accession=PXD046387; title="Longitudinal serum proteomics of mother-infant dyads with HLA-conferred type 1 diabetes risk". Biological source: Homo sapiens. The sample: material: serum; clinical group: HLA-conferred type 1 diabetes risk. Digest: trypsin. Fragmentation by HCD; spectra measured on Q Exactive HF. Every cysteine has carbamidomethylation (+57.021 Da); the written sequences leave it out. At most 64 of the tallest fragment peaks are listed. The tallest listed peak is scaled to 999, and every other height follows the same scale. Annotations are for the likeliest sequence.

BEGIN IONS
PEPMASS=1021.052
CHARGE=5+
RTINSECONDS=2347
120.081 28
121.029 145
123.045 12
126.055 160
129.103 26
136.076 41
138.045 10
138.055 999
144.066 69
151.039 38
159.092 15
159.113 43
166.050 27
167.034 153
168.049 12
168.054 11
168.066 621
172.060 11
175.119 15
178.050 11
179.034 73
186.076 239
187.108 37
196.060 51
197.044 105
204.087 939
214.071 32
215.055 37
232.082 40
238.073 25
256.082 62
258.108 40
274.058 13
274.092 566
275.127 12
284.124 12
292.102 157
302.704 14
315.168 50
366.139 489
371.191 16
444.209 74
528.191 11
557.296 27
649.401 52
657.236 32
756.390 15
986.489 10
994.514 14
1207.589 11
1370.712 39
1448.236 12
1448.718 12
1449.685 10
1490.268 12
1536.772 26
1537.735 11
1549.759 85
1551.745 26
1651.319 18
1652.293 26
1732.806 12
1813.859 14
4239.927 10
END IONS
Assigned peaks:
mz,ion
175.119,y1 +R
649.401,y5
994.514,y8 +TED
187.108,b2 +SV
315.168,b3 +Q
444.209,b4 +E
557.296,b5 +I
756.390,b7 +QA
986.489,b9-H2O
159.113,a2
138.055,HexNAc fragment oxonium
144.066,HexNAc fragment oxonium
168.066,HexNAc-2H2O oxonium
186.076,HexNAc-H2O oxonium
204.087,HexNAc oxonium
274.092,NeuAc-H2O oxonium
292.102,NeuAc oxonium
366.139,HexHexNAc oxonium
528.191,Hex2HexNAc oxonium
657.236,HexHexNAcNeuAc oxonium
1448.236,Y0^2+
1549.759,Y1^2+
1651.319,Y2^2+
258.108,internal QE
371.191,internal QEI
120.081,Imm-F
136.076,Imm-Y
Candidates:
1. SVQEIQATFFYFTPN[Glycan:HexNAc4Hex5NeuAc2]KTEDTIFLR isolated at M+1, probability 90%
Modifications: an N-glycan of composition HexNAc4Hex5NeuAc2 on N15
Calculated monoisotopic mass: 5099.2215 Da
Intensity explained: 78%
Backbone bonds with an ion: 8 of 23
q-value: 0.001
Order not shown by the fragments: S1-V2, Q6-A7, T8-K16, T17-D19, T20-L23